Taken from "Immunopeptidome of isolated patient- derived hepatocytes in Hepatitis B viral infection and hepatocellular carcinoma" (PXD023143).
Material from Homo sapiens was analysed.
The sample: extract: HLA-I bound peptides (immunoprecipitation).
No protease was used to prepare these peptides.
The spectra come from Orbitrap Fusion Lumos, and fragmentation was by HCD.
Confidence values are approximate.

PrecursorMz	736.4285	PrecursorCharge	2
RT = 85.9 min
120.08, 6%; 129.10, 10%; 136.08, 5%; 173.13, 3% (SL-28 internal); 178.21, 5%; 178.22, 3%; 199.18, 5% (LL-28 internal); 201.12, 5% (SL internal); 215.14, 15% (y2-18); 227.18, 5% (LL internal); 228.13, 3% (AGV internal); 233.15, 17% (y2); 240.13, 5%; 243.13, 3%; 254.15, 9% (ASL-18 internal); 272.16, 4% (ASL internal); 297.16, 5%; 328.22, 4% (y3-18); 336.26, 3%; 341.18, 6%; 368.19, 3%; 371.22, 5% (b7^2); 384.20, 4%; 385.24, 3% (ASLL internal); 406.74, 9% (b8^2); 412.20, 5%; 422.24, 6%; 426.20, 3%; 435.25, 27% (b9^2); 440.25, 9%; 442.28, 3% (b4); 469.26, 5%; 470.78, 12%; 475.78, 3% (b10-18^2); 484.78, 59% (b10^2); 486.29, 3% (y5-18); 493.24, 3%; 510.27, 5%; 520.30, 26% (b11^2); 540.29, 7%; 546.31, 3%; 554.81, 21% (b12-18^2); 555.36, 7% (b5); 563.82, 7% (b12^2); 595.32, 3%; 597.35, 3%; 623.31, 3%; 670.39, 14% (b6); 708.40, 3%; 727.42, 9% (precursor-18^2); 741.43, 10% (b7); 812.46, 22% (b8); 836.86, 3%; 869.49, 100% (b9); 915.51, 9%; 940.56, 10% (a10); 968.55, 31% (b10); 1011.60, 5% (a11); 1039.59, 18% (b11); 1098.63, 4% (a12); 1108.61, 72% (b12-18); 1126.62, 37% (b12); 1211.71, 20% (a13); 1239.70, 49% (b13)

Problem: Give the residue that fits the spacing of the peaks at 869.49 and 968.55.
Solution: It works out to 99.06, which fits valine (V) (residue mass 99.07).

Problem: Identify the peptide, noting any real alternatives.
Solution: RTALLDAAGVASLLT 99%

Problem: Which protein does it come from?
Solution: 60 kDa heat shock protein, mitochondrial (HSPD1, P10809), residues 526 to 540.

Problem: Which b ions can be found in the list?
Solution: b4, b5, b6, b7, b8, b9, b10, b11, b12 and b13.

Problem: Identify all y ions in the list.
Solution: y2.